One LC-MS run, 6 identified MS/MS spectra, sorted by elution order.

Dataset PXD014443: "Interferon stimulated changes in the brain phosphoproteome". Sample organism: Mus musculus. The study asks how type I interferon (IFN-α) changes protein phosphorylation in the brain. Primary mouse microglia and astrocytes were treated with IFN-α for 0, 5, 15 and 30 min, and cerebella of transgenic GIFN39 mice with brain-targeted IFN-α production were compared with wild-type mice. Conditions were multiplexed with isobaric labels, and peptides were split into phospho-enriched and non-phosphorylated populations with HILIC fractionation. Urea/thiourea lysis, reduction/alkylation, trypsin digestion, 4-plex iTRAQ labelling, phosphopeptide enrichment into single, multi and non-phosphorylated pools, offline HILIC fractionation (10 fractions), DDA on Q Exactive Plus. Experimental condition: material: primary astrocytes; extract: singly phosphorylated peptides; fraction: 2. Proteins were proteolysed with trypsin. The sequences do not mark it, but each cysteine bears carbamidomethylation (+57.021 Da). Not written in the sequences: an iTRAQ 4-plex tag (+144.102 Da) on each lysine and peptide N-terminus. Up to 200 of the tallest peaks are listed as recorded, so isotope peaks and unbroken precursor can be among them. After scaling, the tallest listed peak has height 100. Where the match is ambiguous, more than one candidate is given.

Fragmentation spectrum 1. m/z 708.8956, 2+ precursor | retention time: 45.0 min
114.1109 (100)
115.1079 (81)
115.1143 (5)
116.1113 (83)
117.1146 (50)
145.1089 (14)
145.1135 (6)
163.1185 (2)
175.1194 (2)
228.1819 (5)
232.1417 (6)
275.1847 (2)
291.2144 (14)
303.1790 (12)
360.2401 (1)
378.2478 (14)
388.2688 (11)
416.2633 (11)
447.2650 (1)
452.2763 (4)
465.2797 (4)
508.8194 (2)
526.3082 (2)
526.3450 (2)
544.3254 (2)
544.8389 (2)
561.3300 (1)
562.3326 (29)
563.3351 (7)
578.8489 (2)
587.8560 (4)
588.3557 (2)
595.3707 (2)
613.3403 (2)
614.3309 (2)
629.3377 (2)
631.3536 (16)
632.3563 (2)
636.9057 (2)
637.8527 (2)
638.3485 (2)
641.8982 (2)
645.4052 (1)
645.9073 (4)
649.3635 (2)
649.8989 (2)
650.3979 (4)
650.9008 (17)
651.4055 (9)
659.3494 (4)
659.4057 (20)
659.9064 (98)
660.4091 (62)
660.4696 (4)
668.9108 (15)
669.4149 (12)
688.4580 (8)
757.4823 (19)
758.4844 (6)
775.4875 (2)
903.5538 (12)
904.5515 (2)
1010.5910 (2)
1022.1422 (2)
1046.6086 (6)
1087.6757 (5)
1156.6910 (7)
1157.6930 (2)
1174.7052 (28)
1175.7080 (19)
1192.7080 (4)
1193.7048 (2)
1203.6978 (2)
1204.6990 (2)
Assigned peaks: 291.2144 -> y1; 378.2478 -> y2; 465.2797 -> y3; 562.3326 -> y4; 232.1417 -> b1; 303.1790 -> b2; 416.2633 -> b3; 688.4580 -> b4; 360.2401 -> y2-H2O; 447.2650 -> y3-H2O; 544.3254 -> y4-H2O; 631.3536 -> y5-H3PO4; 903.5538 -> y6-H3PO4; 452.2763 -> y6-H3PO4^2+; 508.8194 -> y7-H3PO4^2+; 1087.6757 -> y8-H3PO4; 757.4823 -> b5-H3PO4; 275.1847 -> a2; 388.2688 -> a3; 660.4696 -> a4; 659.9064 -> precursor-H3PO4^2+; 145.1089 -> cleaved tag; 114.1109 -> reporter ion; 115.1079 -> reporter ion; 115.1143 -> reporter ion; 116.1113 -> reporter ion; 117.1146 -> reporter ion; 563.3351 -> y4 M+1; 632.3563 -> y5-H3PO4 M+1; 660.4091 -> precursor-H3PO4^2+ M+1; 758.4844 -> b5-H3PO4 M+1; 904.5515 -> y6-H3PO4 M+1
Rank 1: SALKS[Phospho]PSSK
P(correct): 0.99
Modifications: phosphorylation on S5; Share of listed intensity explained: 76%; Backbone bonds with an ion: 8 of 8

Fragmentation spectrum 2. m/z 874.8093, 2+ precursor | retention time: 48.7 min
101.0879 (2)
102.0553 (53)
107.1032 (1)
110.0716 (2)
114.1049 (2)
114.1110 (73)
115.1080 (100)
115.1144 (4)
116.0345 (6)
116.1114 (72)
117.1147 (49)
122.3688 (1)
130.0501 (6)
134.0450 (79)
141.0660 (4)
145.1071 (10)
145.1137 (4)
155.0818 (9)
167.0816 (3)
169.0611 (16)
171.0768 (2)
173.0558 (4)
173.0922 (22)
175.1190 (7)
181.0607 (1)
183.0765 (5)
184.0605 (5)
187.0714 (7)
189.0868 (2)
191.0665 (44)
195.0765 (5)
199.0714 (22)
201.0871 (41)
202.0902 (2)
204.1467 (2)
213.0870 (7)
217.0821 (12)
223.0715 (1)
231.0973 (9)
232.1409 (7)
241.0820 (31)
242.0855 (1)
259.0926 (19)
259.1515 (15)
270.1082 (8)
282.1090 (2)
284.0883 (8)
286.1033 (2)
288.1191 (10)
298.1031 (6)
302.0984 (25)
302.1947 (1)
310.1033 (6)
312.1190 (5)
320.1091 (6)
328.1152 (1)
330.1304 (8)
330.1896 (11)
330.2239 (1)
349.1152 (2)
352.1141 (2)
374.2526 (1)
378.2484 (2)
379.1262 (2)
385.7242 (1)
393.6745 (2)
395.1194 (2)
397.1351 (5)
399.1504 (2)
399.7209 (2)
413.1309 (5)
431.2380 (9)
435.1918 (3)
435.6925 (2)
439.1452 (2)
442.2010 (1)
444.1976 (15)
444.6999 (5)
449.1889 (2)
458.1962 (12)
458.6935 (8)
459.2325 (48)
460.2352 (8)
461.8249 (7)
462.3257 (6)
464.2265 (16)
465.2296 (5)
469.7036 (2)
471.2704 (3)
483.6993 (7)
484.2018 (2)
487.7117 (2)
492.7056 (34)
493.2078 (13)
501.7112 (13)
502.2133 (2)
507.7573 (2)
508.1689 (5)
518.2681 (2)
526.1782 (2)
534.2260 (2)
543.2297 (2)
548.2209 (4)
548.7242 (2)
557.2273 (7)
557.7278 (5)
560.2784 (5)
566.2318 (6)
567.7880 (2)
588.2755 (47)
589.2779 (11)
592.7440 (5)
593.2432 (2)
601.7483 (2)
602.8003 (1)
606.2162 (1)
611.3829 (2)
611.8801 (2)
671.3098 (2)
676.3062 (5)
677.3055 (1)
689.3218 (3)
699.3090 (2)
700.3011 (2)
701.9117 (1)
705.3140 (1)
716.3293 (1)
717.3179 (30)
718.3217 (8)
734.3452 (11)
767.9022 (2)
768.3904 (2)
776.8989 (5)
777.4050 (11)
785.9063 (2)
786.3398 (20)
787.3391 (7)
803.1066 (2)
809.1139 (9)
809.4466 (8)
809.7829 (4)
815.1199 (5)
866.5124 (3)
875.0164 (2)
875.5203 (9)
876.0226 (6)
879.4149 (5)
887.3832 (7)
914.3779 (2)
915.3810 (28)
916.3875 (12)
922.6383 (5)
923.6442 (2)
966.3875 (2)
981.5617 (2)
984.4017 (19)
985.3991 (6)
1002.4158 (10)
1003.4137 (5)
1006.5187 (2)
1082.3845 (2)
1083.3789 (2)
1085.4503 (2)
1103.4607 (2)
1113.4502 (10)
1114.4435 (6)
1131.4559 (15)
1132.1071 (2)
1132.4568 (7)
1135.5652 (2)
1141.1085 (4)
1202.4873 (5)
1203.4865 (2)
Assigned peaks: 134.0450 -> y1; 191.0665 -> y2; 320.1091 -> y3; 259.1515 -> b1; 330.1896 -> b2; 459.2325 -> b3; 588.2755 -> b4; 717.3179 -> b5; 116.0345 -> y1-H2O; 173.0558 -> y2-H2O; 302.0984 -> y3-H2O; 442.2010 -> b3-NH3; 699.3090 -> b5-H2O; 786.3398 -> b6-H3PO4; 915.3810 -> b7-H3PO4; 1002.4158 -> b8-H3PO4; 1082.3845 -> b8-H2O; 1131.4559 -> b9-H3PO4; 1202.4873 -> b10-H3PO4; 302.1947 -> a2; 431.2380 -> a3; 560.2784 -> a4; 689.3218 -> a5; 270.1082 -> internal SEA-H2O; 288.1191 -> internal SEA; 312.1190 -> internal AEE-H2O; 330.1304 -> internal AEE; 102.0553 -> immonium E; 114.1049 -> reporter ion; 114.1110 -> reporter ion; 115.1080 -> reporter ion; 115.1144 -> reporter ion; 116.1114 -> reporter ion; 117.1147 -> reporter ion; 460.2352 -> b3 M+1; 589.2779 -> b4 M+1; 718.3217 -> b5 M+1; 787.3391 -> b6-H3PO4 M+1; 916.3875 -> b7-H3PO4 M+1; 1003.4137 -> b8-H3PO4 M+1; 1083.3789 -> b8-H2O M+1; 1132.4568 -> b9-H3PO4 M+1; 1203.4865 -> b10-H3PO4 M+1
Rank 1: NAEEES[Phospho]ESEAEEGD
P(correct): 0.95
Modifications: phosphorylation on S6; Share of listed intensity explained: 55%; Backbone bonds with an ion: 8 of 13

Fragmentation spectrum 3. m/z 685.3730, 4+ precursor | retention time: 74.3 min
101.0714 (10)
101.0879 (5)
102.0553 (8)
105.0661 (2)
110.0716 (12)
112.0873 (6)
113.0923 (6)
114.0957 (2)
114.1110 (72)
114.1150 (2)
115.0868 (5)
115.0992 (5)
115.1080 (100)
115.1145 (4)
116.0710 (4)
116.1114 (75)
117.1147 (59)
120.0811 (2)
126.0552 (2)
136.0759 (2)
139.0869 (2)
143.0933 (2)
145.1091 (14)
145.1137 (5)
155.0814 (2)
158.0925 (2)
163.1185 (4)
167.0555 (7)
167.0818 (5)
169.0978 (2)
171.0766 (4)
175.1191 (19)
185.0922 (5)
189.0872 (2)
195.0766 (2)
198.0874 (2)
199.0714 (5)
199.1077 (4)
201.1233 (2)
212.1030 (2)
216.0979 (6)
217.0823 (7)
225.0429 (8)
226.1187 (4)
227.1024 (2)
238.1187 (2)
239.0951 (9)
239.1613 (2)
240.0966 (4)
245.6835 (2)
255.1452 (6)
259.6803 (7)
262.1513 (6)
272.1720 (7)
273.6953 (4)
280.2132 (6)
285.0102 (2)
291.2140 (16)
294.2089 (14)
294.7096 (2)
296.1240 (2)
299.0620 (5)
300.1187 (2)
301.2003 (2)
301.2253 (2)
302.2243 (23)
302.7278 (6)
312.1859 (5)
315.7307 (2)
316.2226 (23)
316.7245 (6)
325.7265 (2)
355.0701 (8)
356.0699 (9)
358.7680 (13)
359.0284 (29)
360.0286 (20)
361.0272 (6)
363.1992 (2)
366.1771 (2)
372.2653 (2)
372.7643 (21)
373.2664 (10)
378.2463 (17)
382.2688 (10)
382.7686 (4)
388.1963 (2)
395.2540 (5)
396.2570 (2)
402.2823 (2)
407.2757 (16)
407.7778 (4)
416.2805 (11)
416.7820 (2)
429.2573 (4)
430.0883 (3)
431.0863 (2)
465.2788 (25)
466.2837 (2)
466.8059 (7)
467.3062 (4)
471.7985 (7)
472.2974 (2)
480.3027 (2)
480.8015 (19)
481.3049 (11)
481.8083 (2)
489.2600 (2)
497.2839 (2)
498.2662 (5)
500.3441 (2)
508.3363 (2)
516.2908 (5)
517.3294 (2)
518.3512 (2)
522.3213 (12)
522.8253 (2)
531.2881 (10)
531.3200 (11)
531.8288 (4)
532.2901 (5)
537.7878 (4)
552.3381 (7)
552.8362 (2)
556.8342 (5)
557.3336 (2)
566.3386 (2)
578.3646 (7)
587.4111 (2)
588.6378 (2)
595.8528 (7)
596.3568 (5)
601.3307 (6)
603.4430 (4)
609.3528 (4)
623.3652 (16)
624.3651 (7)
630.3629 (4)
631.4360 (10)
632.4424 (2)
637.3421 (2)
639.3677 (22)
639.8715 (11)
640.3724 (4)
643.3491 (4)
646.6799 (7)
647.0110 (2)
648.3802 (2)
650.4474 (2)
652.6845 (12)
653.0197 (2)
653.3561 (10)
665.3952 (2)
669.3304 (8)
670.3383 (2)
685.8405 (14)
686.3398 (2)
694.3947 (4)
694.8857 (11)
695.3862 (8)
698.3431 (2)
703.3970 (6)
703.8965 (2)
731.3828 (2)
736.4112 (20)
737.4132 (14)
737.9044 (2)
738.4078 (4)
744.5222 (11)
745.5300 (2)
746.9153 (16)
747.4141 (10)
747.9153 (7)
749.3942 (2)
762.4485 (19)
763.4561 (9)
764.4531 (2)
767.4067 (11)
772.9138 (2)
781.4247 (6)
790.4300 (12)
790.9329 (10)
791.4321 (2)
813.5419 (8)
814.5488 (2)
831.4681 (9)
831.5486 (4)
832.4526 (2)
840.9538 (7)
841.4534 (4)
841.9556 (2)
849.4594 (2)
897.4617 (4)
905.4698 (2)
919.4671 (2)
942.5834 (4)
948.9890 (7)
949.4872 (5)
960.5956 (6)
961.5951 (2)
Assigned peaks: 291.2140 -> y1; 378.2463 -> y2; 465.2788 -> y3; 578.3646 -> y4; 665.3952 -> y5; 762.4485 -> y6; 601.3307 -> y8^2+; 518.3512 -> b2; 259.6803 -> b2^2+; 631.4360 -> b3; 316.2226 -> b3^2+; 744.5222 -> b4; 372.7643 -> b4^2+; 831.5486 -> b5; 416.2805 -> b5^2+; 960.5956 -> b6; 480.8015 -> b6^2+; 531.3200 -> b7^2+; 831.4681 -> y7-H3PO4; 552.3381 -> y8-H3PO4^2+; 595.8528 -> y9-H3PO4^2+; 639.3677 -> y10-H3PO4^2+; 703.3970 -> y11-H3PO4^2+; 746.9153 -> y12-H3PO4^2+; 790.4300 -> y13-H3PO4^2+; 840.9538 -> y14-H3PO4^2+; 905.4698 -> y15-H3PO4^2+; 948.9890 -> y16-H3PO4^2+; 500.3441 -> b2-H2O; 813.5419 -> b5-H2O; 407.2757 -> b5-H2O^2+; 942.5834 -> b6-H2O; 471.7985 -> b6-H2O^2+; 522.3213 -> b7-H2O^2+; 609.3528 -> b9-H2O^2+; 603.4430 -> a3; 167.0818 -> internal PS-H2O; 171.0766 -> internal TS-H2O; 185.0922 -> internal PS; 189.0872 -> internal TS; 198.0874 -> internal SQ-H2O; 199.0714 -> internal SE-H2O; 201.1233 -> internal LS; 216.0979 -> internal SQ; 217.0823 -> internal SE; 101.0714 -> immonium Q; 102.0553 -> immonium E; 145.1091 -> cleaved tag; 114.1110 -> reporter ion; 114.1150 -> reporter ion; 115.1080 -> reporter ion; 115.1145 -> reporter ion; 116.1114 -> reporter ion; 117.1147 -> reporter ion; 316.7245 -> b3^2+ M+1; 373.2664 -> b4^2+ M+1; 407.7778 -> b5-H2O^2+ M+1; 416.7820 -> b5^2+ M+1; 466.2837 -> y3 M+1; 472.2974 -> b6-H2O^2+ M+1; 481.3049 -> b6^2+ M+1; 481.8083 -> b6^2+ M+2; 522.8253 -> b7-H2O^2+ M+1; 552.8362 -> y8-H3PO4^2+ M+1; 596.3568 -> y9-H3PO4^2+ M+1; 632.4424 -> b3 M+1; 639.8715 -> y10-H3PO4^2+ M+1; 640.3724 -> y10-H3PO4^2+ M+2; 703.8965 -> y11-H3PO4^2+ M+1; 745.5300 -> b4 M+1; 747.4141 -> y12-H3PO4^2+ M+1; 747.9153 -> y12-H3PO4^2+ M+2; 763.4561 -> y6 M+1; 764.4531 -> y6 M+2; 790.9329 -> y13-H3PO4^2+ M+1; 791.4321 -> y13-H3PO4^2+ M+2; 814.5488 -> b5-H2O M+1; 841.4534 -> y14-H3PO4^2+ M+1; 841.9556 -> y14-H3PO4^2+ M+2; 949.4872 -> y16-H3PO4^2+ M+1; 961.5951 -> b6 M+1
Rank 1: KTLLSETSSQSSKS[Phospho]PSLSSK
P(correct): 0.98
Modifications: phosphorylation on S14; Share of listed intensity explained: 58%; Backbone bonds with an ion: 13 of 19

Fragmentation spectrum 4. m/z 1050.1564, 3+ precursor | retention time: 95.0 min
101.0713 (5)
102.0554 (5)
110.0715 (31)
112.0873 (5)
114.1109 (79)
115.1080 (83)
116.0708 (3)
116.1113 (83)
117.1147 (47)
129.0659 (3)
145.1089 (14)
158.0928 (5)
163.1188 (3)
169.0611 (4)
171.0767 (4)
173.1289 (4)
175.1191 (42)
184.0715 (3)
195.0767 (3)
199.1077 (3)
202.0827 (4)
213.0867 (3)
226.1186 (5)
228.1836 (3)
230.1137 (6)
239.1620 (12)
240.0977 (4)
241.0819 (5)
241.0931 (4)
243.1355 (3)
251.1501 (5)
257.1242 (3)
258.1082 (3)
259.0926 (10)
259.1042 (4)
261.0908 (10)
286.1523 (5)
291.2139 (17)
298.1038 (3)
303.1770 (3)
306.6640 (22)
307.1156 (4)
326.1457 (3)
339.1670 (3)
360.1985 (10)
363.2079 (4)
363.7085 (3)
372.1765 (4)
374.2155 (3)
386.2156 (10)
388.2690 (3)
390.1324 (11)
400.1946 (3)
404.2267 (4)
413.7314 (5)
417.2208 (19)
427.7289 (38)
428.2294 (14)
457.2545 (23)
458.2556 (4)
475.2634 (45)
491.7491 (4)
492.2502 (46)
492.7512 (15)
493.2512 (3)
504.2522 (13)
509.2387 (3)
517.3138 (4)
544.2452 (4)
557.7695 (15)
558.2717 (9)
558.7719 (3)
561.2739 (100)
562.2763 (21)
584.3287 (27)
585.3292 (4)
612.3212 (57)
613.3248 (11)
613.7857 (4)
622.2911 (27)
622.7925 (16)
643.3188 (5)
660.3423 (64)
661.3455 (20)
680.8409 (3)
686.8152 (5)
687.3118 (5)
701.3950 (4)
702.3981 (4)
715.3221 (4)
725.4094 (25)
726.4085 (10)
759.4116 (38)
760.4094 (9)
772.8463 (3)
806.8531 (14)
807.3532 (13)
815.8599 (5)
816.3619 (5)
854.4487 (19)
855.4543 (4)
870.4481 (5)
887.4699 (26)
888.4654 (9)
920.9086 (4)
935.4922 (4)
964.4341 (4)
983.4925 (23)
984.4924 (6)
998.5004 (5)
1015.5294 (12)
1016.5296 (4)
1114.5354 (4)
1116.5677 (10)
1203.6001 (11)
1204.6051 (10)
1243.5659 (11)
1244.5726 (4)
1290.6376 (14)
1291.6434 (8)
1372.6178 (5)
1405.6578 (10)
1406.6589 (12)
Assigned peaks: 175.1191 -> y1; 303.1770 -> y2; 360.1985 -> y3; 417.2208 -> y4; 504.2522 -> y5; 561.2739 -> y6; 660.3423 -> y7; 759.4116 -> y8; 887.4699 -> y9; 1015.5294 -> y10; 1116.5677 -> y11; 1203.6001 -> y12; 1290.6376 -> y13; 1405.6578 -> y14; 404.2267 -> b3; 475.2634 -> b4; 612.3212 -> b5; 306.6640 -> b5^2+; 725.4094 -> b6; 363.2079 -> b6^2+; 854.4487 -> b7; 427.7289 -> b7^2+; 983.4925 -> b8; 492.2502 -> b8^2+; 1114.5354 -> b9; 557.7695 -> b9^2+; 1243.5659 -> b10; 622.2911 -> b10^2+; 1372.6178 -> b11; 686.8152 -> b11^2+; 715.3221 -> b12^2+; 815.8599 -> b14^2+; 158.0928 -> y1-NH3; 286.1523 -> y2-NH3; 400.1946 -> y4-NH3; 544.2452 -> y6-NH3; 643.3188 -> y7-NH3; 870.4481 -> y9-NH3; 998.5004 -> y10-NH3; 386.2156 -> b3-H2O; 457.2545 -> b4-H2O; 806.8531 -> b14-H2O^2+; 920.9086 -> b16-H2O^2+; 964.4341 -> b17-H2O^2+; 584.3287 -> a5; 184.0715 -> internal NS-H2O; 202.0827 -> internal NS; 230.1137 -> internal TQ; 241.0819 -> internal EE-H2O; 241.0931 -> internal GNS-H2O; 243.1355 -> internal LE; 251.1501 -> internal HL; 257.1242 -> internal QQ; 259.0926 -> internal EE; 259.1042 -> internal GNS; 261.0908 -> internal EM; 372.1765 -> internal LEE; 390.1324 -> internal EEM; 509.2387 -> internal HLEE; 101.0713 -> immonium Q; 102.0554 -> immonium E; 110.0715 -> immonium H; 112.0873 -> immonium R-NH3; 145.1089 -> cleaved tag; 114.1109 -> reporter ion; 115.1080 -> reporter ion; 116.1113 -> reporter ion; 117.1147 -> reporter ion; 363.7085 -> b6^2+ M+1; 428.2294 -> b7^2+ M+1; 458.2556 -> b4-H2O M+1; 492.7512 -> b8^2+ M+1; 493.2512 -> b8^2+ M+2; 558.2717 -> b9^2+ M+1; 558.7719 -> b9^2+ M+2; 562.2763 -> y6 M+1; 585.3292 -> a5 M+1; 613.3248 -> b5 M+1; 622.7925 -> b10^2+ M+1; 661.3455 -> y7 M+1; 687.3118 -> b11^2+ M+1; 726.4085 -> b6 M+1; 760.4094 -> y8 M+1; 807.3532 -> b14-H2O^2+ M+1; 816.3619 -> b14^2+ M+1; 855.4543 -> b7 M+1; 888.4654 -> y9 M+1; 984.4924 -> b8 M+1; 1016.5296 -> y10 M+1; 1204.6051 -> y12 M+1; 1244.5726 -> b10 M+1; 1291.6434 -> y13 M+1; 1406.6589 -> y14 M+1
Rank 1: ATSAHLEEMEEGNSLDSSTQQVVGSGGQR
P(correct): 0.99
Modifications: only the fixed ones; Share of listed intensity explained: 92%; Backbone bonds with an ion: 25 of 28

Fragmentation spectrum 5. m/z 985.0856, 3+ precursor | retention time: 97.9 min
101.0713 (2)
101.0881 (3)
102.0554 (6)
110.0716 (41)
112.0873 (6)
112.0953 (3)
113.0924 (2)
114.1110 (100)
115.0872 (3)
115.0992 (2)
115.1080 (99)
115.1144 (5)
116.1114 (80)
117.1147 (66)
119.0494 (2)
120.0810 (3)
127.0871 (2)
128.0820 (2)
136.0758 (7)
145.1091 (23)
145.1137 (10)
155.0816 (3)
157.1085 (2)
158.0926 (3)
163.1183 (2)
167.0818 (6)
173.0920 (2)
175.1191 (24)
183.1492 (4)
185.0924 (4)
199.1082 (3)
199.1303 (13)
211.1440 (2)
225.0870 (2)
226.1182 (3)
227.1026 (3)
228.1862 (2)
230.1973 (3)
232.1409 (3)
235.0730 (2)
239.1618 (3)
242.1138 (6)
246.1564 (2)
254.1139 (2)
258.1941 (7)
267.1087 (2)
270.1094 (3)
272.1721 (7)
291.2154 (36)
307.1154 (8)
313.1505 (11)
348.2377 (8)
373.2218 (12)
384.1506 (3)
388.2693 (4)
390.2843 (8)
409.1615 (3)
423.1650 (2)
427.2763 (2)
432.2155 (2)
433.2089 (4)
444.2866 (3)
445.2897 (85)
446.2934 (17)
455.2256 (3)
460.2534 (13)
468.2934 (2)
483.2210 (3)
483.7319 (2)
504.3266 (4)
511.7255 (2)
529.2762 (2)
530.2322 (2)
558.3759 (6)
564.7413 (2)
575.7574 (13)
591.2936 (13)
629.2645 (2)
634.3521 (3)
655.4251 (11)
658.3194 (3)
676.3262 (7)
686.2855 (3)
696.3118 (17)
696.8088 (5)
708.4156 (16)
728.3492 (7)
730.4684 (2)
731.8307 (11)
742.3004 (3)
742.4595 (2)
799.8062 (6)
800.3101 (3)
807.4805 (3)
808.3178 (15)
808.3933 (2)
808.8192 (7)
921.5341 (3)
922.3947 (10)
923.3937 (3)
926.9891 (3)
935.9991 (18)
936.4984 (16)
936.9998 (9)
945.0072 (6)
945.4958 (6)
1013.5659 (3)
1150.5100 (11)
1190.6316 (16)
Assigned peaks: 291.2154 -> y1; 348.2377 -> y2; 445.2897 -> y3; 558.3759 -> y4; 655.4251 -> y5; 742.4595 -> y6; 258.1941 -> b1; 373.2218 -> b2; 460.2534 -> b3; 676.3262 -> b5; 922.3947 -> b7; 530.2322 -> b8^2+; 427.2763 -> y3-H2O; 529.2762 -> b4-H2O; 658.3194 -> b5-H2O; 564.7413 -> b9-H3PO4^2+; 629.2645 -> b10-H3PO4^2+; 686.2855 -> b11-H3PO4^2+; 808.3178 -> b13-H3PO4^2+; 230.1973 -> a1; 127.0871 -> internal PG-CO; 155.0816 -> internal PG; 167.0818 -> internal SP-H2O; 183.1492 -> internal PL-CO; 185.0924 -> internal SP; 211.1440 -> internal PL; 235.0730 -> internal M[Oxidation]S; 102.0554 -> immonium E; 110.0716 -> immonium H; 136.0758 -> immonium Y; 145.1091 -> cleaved tag; 114.1110 -> reporter ion; 115.1080 -> reporter ion; 115.1144 -> reporter ion; 116.1114 -> reporter ion; 117.1147 -> reporter ion; 446.2934 -> y3 M+1; 808.8192 -> b13-H3PO4^2+ M+1; 923.3937 -> b7 M+1
Rank 1: LDSSEMDHS[Phospho]ENEDYTM[Oxidation]SSPLPGK
P(correct): 0.99
Modifications: phosphorylation on S9 and oxidation on M16; Share of listed intensity explained: 65%; Backbone bonds with an ion: 12 of 22

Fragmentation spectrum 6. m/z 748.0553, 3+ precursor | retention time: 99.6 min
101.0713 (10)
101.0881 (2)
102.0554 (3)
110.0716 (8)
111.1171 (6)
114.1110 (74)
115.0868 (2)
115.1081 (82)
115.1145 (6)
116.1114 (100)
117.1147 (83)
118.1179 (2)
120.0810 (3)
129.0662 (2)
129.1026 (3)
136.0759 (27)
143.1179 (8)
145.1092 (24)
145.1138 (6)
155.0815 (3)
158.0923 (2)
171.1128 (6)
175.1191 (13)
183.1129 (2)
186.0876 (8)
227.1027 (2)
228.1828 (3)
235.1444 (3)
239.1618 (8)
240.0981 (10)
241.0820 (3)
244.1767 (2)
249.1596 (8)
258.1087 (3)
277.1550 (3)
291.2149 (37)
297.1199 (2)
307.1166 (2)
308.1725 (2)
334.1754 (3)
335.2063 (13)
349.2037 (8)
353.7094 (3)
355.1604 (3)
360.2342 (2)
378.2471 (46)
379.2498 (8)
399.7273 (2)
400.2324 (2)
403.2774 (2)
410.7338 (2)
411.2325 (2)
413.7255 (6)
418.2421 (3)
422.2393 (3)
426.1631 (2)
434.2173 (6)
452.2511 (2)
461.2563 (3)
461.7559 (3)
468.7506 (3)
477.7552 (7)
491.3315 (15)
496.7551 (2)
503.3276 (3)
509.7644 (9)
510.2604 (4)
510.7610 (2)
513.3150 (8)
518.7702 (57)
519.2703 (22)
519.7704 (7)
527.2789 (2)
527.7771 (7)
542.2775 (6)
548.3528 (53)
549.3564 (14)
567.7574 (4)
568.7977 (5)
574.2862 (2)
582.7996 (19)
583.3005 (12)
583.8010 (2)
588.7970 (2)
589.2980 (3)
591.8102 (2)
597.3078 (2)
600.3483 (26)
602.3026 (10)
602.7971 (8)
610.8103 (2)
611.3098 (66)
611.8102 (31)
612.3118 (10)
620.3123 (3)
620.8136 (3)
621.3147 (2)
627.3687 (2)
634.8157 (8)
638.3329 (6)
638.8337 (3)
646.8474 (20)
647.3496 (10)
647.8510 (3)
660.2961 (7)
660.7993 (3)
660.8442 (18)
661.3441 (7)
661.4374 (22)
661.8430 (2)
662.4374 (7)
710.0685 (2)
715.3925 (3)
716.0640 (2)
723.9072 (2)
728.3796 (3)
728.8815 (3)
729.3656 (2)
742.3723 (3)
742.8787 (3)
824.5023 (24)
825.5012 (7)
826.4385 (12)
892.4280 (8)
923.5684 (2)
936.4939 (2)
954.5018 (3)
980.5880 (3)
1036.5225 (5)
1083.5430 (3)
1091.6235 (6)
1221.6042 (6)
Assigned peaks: 291.2149 -> y1; 378.2471 -> y2; 491.3315 -> y3; 548.3528 -> y4; 661.4374 -> y5; 824.5023 -> y6; 923.5684 -> y7; 980.5880 -> y8; 308.1725 -> b1; 567.7574 -> b7^2+; 660.2961 -> b9^2+; 360.2342 -> y2-H2O; 1091.6235 -> y9-NH3; 434.2173 -> b3-H3PO4; 353.7094 -> b4-H3PO4^2+; 410.7338 -> b5-H3PO4^2+; 461.2563 -> b6-H3PO4^2+; 1036.5225 -> b7-H3PO4; 518.7702 -> b7-H3PO4^2+; 582.7996 -> b8-H3PO4^2+; 1221.6042 -> b9-H3PO4; 611.3098 -> b9-H3PO4^2+; 660.8442 -> b10-H3PO4^2+; 715.3925 -> precursor-H3PO4^3+; 742.3723 -> precursor-NH3^3+; 143.1179 -> internal LG-CO; 158.0923 -> internal QG-CO; 171.1128 -> internal LG; 186.0876 -> internal QG; 249.1596 -> internal YL-CO; 277.1550 -> internal YL; 334.1754 -> internal YLG; 101.0713 -> immonium Q; 136.0759 -> immonium Y; 145.1092 -> cleaved tag; 114.1110 -> reporter ion; 115.1081 -> reporter ion; 115.1145 -> reporter ion; 116.1114 -> reporter ion; 117.1147 -> reporter ion; 118.1179 -> reporter ion M+1; 379.2498 -> y2 M+1; 411.2325 -> b5-H3PO4^2+ M+1; 461.7559 -> b6-H3PO4^2+ M+1; 519.2703 -> b7-H3PO4^2+ M+1; 519.7704 -> b7-H3PO4^2+ M+2; 549.3564 -> y4 M+1; 583.3005 -> b8-H3PO4^2+ M+1; 583.8010 -> b8-H3PO4^2+ M+2; 611.8102 -> b9-H3PO4^2+ M+1; 612.3118 -> b9-H3PO4^2+ M+2; 660.7993 -> b9^2+ M+1; 661.3441 -> b10-H3PO4^2+ M+1; 661.8430 -> b10-H3PO4^2+ M+2; 662.4374 -> y5 M+1; 825.5012 -> y6 M+1
Rank 1: YGS[Phospho]KNTDQGVYLGLSK
P(correct): 0.98
Modifications: phosphorylation on S3; Share of listed intensity explained: 73%; Backbone bonds with an ion: 10 of 15